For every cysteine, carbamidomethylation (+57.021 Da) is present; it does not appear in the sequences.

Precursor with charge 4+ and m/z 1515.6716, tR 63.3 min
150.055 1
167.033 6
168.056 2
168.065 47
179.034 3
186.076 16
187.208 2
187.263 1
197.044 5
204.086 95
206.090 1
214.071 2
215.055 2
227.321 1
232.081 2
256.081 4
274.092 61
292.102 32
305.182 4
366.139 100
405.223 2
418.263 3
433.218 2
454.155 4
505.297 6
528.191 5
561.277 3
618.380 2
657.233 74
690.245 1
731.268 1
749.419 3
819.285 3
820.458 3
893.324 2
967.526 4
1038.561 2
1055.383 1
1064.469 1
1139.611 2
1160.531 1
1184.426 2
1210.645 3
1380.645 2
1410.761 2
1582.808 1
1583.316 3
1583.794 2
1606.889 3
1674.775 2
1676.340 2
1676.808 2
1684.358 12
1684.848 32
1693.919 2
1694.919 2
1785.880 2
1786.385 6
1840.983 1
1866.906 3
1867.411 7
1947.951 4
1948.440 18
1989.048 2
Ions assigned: none
Best candidate: unidentified
Precursor neutral mass: 6058.657 Da

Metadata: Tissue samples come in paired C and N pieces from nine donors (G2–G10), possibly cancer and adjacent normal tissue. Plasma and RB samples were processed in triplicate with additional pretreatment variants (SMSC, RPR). Recorded for this sample: material: plasma. Enzymatic digestion was performed using trypsin. Frag. method: HCD.